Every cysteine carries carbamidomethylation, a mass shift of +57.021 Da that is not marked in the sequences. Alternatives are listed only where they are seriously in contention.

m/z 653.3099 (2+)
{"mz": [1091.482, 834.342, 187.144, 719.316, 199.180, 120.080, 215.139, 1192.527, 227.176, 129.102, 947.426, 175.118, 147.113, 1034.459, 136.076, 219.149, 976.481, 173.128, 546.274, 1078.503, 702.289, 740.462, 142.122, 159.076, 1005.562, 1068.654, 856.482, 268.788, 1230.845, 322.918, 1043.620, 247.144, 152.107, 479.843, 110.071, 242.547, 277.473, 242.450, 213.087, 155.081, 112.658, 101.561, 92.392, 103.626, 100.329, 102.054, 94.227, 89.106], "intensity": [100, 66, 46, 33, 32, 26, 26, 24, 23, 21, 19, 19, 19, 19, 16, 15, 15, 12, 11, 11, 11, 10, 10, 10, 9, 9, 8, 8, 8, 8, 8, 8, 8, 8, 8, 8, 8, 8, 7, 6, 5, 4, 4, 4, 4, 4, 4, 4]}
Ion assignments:
175.118 y1 +R
719.316 y4 +W(+31.99)YY
834.342 y5 +D
947.426 y6 +I
1034.459 y7 +S
1091.482 y8 +G
1192.527 y9 +T
215.139 b2 +LT
702.289 y4-NH3
187.144 a2
159.076 internal TG
136.076 Imm-Y
ID: LTGSIDW(+31.99)YYR
Posterior probability: 0.85
Next best: another sequence or form (prob. 0.15)
Theoretical neutral mass: 1304.6037 Da
Observed mass: 1304.605 Da

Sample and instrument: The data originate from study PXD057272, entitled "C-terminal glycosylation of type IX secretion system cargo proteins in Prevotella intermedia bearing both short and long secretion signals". Species sampled: Prevotella intermedia ATCC 25611 = DSM 20706. Recorded for this sample: strain: ATCC 25611; medium: brain-heart infusion and tryptic soy broth with hemin, vitamin K and cysteine; time: 24 h growth. Proteolysis: trypsin. Instrument: Orbitrap Fusion Lumos.